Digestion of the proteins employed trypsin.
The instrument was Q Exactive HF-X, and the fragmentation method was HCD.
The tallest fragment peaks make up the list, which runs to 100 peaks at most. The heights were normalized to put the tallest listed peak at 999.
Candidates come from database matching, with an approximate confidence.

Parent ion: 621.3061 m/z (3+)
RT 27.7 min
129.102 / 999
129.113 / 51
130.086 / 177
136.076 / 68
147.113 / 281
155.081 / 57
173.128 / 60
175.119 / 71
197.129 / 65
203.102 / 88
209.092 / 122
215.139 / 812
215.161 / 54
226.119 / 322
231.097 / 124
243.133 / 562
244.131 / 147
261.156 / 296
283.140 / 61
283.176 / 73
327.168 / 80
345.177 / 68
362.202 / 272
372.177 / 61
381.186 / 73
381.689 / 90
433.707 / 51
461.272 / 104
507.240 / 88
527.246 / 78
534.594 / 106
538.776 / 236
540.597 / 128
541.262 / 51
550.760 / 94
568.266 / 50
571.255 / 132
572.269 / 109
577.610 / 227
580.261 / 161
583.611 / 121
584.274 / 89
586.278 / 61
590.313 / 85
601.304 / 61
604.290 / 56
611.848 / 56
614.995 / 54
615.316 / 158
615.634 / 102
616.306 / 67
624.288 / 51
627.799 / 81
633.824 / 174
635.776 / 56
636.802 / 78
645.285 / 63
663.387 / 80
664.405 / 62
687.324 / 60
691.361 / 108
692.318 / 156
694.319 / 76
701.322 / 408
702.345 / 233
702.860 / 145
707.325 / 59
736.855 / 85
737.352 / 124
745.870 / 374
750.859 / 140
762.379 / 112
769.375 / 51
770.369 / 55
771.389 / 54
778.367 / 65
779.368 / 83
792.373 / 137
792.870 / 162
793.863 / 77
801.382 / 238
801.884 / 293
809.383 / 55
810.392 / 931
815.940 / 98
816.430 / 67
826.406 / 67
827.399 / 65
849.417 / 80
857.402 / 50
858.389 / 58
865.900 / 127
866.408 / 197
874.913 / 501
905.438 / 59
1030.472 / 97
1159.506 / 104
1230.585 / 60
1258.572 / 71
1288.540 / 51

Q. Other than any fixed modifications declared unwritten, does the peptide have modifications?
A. No modification to report.

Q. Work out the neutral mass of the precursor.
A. Taking the proton mass 1.00728 off the m/z and then multiplying by 3 gives 1860.896 Da.

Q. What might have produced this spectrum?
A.
  LEESHNRFSATEVTNK	very strong, 99%

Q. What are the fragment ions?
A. y1 (147.113); y2 (261.156); y3 (362.202); y4 (461.272); y5 (590.313); y6 (691.361); y11++ (633.824); y13++ (745.870); y14++ (810.392); y14+++ (540.597); y15++ (874.913); y15+++ (583.611); b2 (243.133); b3 (372.177); b7 (866.408); b7++ (433.707); b8++ (507.240); b9++ (550.760); b10++ (586.278); b11++ (636.802); b12++ (701.322); b13++ (750.859); b14++ (801.382); y1-H2O (129.102); y1-NH3 (130.086); y2-NH3 (244.131); y3-NH3 (345.177); y13-NH3++ (737.352); y14-NH3++ (801.884); y15-H2O++ (865.900); b11-H2O++ (627.799); b12-H2O++ (692.318); b14-H2O++ (792.373); b14-NH3++ (792.870); a2 (215.139); precursor-NH3+++ (615.634); int(TE-CO) (203.102); int(TE) (231.097); imm. R (129.113)